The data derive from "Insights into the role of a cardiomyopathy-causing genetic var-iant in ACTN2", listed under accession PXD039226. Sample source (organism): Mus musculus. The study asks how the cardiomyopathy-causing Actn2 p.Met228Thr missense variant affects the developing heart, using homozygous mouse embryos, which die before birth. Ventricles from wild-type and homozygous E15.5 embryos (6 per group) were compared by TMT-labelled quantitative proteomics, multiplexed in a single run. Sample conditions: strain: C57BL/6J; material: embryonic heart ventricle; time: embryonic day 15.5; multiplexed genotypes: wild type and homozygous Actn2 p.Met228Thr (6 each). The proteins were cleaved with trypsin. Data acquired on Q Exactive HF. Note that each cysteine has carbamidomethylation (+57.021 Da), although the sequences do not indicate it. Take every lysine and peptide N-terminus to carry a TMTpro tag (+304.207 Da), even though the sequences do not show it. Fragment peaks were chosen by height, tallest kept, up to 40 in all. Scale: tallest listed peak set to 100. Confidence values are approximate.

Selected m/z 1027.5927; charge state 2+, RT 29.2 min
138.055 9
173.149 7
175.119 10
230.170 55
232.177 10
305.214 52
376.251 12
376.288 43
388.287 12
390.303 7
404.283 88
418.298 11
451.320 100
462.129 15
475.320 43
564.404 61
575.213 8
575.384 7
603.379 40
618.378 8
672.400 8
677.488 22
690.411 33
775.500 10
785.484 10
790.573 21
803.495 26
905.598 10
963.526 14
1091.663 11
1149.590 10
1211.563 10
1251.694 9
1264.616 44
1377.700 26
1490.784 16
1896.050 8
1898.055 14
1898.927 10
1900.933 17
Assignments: tag ion at 305.214 | a1 at 376.288 | b1 at 404.283 | y1 at 451.320 | int(CGED) at 462.129 | b2 at 475.320 | y2 at 564.404 | a3 at 575.384 | b3 at 603.379 | b4-H2O at 672.400 | y3 at 677.488 | b4 at 690.411 | a5 at 775.500 | b5-H2O at 785.484 | y4 at 790.573 | b5 at 803.495 | y5 at 905.598 | b6 at 963.526 | y7 at 1091.663 | b8 at 1149.590 | y8 at 1251.694 | b9 at 1264.616 | b10 at 1377.700 | b11 at 1490.784
First choice: VAQSLCGEDLIIK [almost certain]
Modifications: only the fixed ones; Elemental formula: C78[13C]14H158N18[15N]4O27S; Mass error: -1.5 ppm; Cleavages seen: 11 of 12; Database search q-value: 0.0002; Source protein: TAR DNA-binding protein 43 (Tardbp, Q921F2); Position in protein: 239-251; Observed mass: 2053.171 Da; Stretches of unproven order: G7-E8